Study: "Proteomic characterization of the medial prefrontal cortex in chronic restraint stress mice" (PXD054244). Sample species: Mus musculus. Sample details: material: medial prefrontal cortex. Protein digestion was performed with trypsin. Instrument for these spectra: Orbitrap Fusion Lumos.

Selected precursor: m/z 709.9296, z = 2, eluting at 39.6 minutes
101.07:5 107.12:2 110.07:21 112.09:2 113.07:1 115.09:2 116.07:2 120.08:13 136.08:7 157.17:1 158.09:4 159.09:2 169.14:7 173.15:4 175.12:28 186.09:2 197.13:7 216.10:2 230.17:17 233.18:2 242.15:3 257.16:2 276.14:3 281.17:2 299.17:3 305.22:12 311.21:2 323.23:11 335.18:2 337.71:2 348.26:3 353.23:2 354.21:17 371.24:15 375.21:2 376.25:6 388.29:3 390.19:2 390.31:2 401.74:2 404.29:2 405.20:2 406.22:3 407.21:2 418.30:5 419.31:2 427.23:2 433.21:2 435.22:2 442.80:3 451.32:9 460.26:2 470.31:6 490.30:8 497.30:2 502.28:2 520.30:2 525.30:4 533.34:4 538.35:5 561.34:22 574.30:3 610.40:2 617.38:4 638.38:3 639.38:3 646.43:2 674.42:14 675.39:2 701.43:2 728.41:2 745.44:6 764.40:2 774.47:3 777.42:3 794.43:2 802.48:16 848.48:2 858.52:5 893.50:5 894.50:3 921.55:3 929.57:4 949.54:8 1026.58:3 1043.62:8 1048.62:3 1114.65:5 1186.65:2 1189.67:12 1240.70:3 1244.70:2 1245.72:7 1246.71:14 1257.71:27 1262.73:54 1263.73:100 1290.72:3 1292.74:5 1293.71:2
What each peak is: y1 175.12, y3 371.24, y4 470.31, y5 617.38, y6 745.44, y7 858.52, y8 929.57, b1 376.25, b2 490.30, b3 561.34, b4 674.42, b5 802.48, b6 949.54, b7 1048.62, y1-NH3 158.09, y2-NH3 257.16, y3-H2O 353.23, y3-NH3 354.21, y6-NH3 728.41, y9-NH3 1026.58, a1 348.26, a3 533.34, a4 646.43, a6 921.55, int(NAI) 299.17, int(QFV) 375.21, int(NAIQ) 427.23, int(AIQF) 460.26, Imm-Q 101.07, Imm-R-NH3 112.09, Imm-F 120.08, tag ion 305.22
Ranking:
1. [TMTpro]-ANAIQFVPVR [0.99]
PTMs: a TMTpro tag on the N-terminus
Chemical formula: C59[13C]7H108N16[15N]2O16
Bond coverage: 8 of 9
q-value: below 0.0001
Organism: Mus musculus